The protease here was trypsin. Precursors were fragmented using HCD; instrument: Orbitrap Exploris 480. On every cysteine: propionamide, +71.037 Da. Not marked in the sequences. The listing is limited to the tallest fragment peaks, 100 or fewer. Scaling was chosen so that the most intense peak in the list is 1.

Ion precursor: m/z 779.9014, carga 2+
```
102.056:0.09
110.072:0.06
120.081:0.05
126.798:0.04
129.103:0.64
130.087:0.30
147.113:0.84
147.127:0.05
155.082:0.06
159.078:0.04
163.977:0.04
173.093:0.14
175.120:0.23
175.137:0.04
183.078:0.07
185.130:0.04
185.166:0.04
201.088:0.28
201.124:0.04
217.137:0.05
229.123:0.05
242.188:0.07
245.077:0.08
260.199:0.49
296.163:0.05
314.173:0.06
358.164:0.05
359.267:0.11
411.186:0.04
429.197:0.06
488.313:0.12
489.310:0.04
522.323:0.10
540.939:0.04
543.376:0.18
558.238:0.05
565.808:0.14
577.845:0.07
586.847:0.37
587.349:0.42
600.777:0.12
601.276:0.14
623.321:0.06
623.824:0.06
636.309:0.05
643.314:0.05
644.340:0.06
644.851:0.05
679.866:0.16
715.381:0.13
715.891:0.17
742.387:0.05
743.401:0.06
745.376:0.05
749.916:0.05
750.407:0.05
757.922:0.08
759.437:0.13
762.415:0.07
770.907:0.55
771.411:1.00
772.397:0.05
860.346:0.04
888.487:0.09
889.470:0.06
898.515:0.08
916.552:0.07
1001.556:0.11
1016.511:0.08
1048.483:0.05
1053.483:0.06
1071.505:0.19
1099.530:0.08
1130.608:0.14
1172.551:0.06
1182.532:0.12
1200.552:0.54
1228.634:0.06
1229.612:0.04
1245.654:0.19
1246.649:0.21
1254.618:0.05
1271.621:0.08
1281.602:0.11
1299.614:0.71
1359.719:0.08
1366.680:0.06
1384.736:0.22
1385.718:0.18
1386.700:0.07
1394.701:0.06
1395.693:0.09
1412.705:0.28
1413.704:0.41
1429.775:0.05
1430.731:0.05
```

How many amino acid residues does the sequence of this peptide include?
The peptide is 13 residues long.

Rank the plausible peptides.
EALDELERDEVIK 90%

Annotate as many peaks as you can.
102.056 -> a1 | 129.103 -> y1-H2O | 130.087 -> y1-NH3 | 147.113 -> y1 | 173.093 -> a2 | 183.078 -> b2-H2O | 185.130 -> int AL | 201.088 -> b2 | 242.188 -> y2-H2O | 245.077 -> int DE | 260.199 -> y2 | 296.163 -> b3-H2O | 314.173 -> b3 | 358.164 -> int LDE | 359.267 -> y3 | 411.186 -> b4-H2O | 429.197 -> b4 | 488.313 -> y4 | 558.238 -> b5 | 565.808 -> y9²⁺ | 600.777 -> b10²⁺ | 601.276 -> b10²⁺ 13C | 623.321 -> y10²⁺ | 623.824 -> y10²⁺ 13C | 679.866 -> y11²⁺ | 715.381 -> y12²⁺ | 759.437 -> y6 | 770.907 -> p-H2O²⁺ | 771.411 -> p-H2O²⁺ 13C | 888.487 -> y7 | 1001.556 -> y8 | 1053.483 -> b9-H2O | 1071.505 -> b9 | 1130.608 -> y9 | 1172.551 -> a10 | 1182.532 -> b10-H2O | 1200.552 -> b10 | 1228.634 -> y10-NH3 | 1245.654 -> y10 | 1246.649 -> y10 13C | 1271.621 -> a11 | 1281.602 -> b11-H2O | 1299.614 -> b11 | 1394.701 -> b12-H2O | 1395.693 -> b12-NH3 | 1412.705 -> b12 | 1413.704 -> b12 13C | 1429.775 -> y12

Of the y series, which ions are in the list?
y1, y2, y3, y4, y6, y7, y8, y9, y10, y11 and y12.

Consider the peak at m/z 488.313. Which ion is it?
For m/z 488.313, the assignment is y4: the last 4 residues (EVIK), charge 1+.

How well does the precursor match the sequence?
The mass error is -0.2 ppm, as the calculated m/z is 779.9016.

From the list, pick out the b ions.
b2, b3, b4, b5, b9, b10, b11 and b12.